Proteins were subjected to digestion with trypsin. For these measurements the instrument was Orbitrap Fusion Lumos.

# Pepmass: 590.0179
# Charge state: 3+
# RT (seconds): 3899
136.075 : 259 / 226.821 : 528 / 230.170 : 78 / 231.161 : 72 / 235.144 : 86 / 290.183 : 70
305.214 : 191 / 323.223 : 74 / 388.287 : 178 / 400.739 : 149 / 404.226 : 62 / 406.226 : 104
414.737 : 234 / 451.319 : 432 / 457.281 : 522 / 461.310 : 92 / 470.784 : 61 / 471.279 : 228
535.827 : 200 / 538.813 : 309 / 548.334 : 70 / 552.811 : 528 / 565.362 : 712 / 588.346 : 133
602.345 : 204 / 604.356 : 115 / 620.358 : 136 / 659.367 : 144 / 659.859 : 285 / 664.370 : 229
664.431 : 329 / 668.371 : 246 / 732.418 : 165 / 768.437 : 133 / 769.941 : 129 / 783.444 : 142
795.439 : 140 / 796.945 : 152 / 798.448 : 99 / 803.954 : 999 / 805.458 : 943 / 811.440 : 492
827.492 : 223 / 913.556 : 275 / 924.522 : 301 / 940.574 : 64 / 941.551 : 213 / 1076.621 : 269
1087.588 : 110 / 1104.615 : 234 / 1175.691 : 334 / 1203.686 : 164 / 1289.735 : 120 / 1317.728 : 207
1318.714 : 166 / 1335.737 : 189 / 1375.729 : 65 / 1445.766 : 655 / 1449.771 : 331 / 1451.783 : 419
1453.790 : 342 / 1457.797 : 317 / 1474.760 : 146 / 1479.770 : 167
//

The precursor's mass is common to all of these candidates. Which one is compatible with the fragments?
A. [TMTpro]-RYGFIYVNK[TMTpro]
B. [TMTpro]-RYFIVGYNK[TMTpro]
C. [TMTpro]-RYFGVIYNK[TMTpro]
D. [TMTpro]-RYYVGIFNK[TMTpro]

Select A ([TMTpro]-RYGFIYVNK[TMTpro]). b and y ions matched to peaks: 16 for A, 8 for B, 11 for C and 8 for D.

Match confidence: confident, 99%
Fragment annotation: 451.319 = y1 +K[TMTpro], 565.362 = y2 +N, 664.431 = y3 +V, 827.492 = y4 +Y, 940.574 = y5 +I, 461.310 = b1 +[TMTpro]-R, 231.161 = b1^2, 414.737 = b4^2 +YGF, 941.551 = b5 +I, 471.279 = b5^2, 1104.615 = b6 +Y, 552.811 = b6^2, 1203.686 = b7 +V, 602.345 = b7^2, 1317.728 = b8 +N, 659.367 = b8^2, 548.334 = y2-17, 664.370 = b3-17, 811.440 = b4-17, 406.226 = b4-17^2, 924.522 = b5-17, 1087.588 = b6-17, 913.556 = a5, 1076.621 = a6, 1175.691 = a7, 1289.735 = a8, 136.075 = Y immonium, 305.214 = whole tag